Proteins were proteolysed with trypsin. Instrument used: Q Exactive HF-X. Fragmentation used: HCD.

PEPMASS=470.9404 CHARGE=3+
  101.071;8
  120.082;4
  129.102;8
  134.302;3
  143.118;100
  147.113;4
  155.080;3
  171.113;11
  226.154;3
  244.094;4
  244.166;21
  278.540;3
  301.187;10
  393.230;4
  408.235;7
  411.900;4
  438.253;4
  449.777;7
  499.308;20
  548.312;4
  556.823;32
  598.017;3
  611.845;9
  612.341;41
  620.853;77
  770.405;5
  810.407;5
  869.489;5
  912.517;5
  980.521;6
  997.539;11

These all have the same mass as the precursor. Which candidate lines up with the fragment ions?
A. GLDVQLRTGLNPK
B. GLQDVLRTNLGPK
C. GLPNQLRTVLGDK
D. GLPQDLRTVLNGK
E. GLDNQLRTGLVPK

B; GLQDVLRTNLGPK.

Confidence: 0.99
Assignments: 101.071 Q immonium; 129.102 y1-H2O; 143.118 a2; 147.113 y1; 155.080 internal GP; 171.113 b2; 226.154 y2-H2O; 244.094 internal QD; 244.166 y2; 301.187 y3; 393.230 y7++; 449.777 y8++; 499.308 y9++; 548.312 y10-NH3++; 556.823 y10++; 611.845 y11-H2O++; 612.341 y6-NH3; 620.853 y11++; 980.521 b9-NH3; 997.539 b9